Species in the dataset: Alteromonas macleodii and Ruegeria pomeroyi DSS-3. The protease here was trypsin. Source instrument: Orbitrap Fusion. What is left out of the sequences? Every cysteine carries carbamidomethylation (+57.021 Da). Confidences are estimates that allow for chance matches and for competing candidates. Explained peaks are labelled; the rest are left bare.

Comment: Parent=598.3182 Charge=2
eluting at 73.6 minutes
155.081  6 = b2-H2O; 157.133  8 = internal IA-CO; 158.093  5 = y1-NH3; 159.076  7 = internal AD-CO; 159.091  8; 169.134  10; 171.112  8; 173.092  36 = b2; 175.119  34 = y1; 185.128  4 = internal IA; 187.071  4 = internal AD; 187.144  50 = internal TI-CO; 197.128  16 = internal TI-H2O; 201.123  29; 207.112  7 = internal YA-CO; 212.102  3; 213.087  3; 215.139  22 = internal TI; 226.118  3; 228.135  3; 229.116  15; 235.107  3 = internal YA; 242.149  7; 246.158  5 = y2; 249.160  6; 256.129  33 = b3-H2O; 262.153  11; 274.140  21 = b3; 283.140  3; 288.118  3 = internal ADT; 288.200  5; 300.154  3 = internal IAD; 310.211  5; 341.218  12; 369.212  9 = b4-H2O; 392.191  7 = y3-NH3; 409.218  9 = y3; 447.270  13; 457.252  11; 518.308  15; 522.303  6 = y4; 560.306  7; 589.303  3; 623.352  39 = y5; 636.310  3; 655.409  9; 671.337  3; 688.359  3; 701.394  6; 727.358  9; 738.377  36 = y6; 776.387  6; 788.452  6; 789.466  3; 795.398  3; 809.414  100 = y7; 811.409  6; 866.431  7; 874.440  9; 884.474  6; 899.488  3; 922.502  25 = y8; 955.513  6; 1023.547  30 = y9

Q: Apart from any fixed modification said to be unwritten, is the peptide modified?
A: No, nothing to report.

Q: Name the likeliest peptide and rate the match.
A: TATIADTIYAR
ID confidence: 99%

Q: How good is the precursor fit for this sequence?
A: theoretical_mz=598.3195; error=-2.2 ppm.

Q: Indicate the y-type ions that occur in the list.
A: y1, y2, y3, y4, y5, y6, y7, y8 and y9.

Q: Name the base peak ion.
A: Assignment for m/z 809.414: y7, i.e. the last 7 residues (ADTIYAR), charge 1+.